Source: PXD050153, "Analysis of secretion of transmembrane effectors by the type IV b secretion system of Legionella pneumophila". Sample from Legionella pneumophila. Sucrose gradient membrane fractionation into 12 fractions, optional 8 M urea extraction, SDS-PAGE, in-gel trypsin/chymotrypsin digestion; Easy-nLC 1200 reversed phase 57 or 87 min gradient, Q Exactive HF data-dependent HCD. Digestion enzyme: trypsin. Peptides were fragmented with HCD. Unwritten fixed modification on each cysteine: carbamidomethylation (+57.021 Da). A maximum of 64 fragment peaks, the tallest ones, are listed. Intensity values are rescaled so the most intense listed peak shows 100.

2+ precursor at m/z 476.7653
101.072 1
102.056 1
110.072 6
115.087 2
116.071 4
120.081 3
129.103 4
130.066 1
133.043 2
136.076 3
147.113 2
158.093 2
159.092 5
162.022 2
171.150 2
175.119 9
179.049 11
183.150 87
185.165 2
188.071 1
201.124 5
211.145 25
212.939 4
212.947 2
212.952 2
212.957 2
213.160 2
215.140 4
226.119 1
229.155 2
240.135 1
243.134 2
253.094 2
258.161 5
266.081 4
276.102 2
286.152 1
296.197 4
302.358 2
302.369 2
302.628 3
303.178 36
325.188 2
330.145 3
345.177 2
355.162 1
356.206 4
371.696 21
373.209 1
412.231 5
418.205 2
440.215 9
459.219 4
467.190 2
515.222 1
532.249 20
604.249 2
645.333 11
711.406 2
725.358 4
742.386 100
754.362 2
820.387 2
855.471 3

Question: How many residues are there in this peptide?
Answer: 8 amino acid residues.

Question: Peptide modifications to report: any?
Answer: No, there is none to report.

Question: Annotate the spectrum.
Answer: y1 at 175.12; y2 at 303.18; y3 at 418.21; y4 at 532.25; y5 at 645.33; y6 at 742.39; y6²⁺ at 371.70; y7 at 855.47; b2 at 211.15; y1-NH3 at 158.09; y2-NH3 at 286.15; y4-NH3 at 515.22; y6-NH3 at 725.36; a2 at 183.15; internal PIN at 325.19; internal PIND at 440.22; immonium Q at 101.07

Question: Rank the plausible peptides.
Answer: PLPINDQR
Posterior probability: 99%
Runners-up: nothing close